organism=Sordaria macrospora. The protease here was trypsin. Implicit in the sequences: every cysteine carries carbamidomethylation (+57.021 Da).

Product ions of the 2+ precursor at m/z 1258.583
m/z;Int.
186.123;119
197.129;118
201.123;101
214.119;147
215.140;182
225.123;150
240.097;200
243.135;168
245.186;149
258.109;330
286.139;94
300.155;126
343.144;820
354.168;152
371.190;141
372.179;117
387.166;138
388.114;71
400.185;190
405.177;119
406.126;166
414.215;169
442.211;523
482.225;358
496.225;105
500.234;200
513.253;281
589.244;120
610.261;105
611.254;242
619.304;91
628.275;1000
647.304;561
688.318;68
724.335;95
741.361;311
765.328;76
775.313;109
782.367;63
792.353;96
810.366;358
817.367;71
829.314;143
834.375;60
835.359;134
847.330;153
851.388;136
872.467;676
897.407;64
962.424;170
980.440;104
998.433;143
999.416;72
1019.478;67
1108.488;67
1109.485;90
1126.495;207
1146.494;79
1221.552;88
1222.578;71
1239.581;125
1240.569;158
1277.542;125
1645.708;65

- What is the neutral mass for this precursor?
  A neutral mass of 2515.151 Da follows from (m/z − 1.00728) × 2.

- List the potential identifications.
  EIEQFYSTQIEEM(ox)PMNVADLI (0.98)

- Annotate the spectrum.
  a2	215.140
b2-18	225.123
b2	243.135
y2	245.186
int. VAD	286.139
int. ADL	300.155
int. PMN	343.144
b3-18	354.168
int. IEQ	371.190
b3	372.179
int. EQF-18	387.166
int. EEM(ox)-18	388.114
int. NVAD	400.185
int. EQF	405.177
int. EEM(ox)	406.126
int. PMNV	442.211
b4-18	482.225
b4	500.234
a5	619.304
int. PMNVAD	628.275
b5	647.304
a6	782.367
b6-18	792.353
b6	810.366
y8	872.467
b7	897.407
b8-18	980.440
b8	998.433
y9	1019.478
b9-18	1108.488
b9-17	1109.485
b9	1126.495
b10-17	1222.578
b10	1239.581

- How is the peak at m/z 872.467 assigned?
  m/z 872.467 is due to y8, that is, the last 8 residues (PMNVADLI), charge 1+.

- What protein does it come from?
  ATP-dependent RNA helicase eIF4A (SMACR_00367, A0A8S8ZRD4), residues 377 to 397.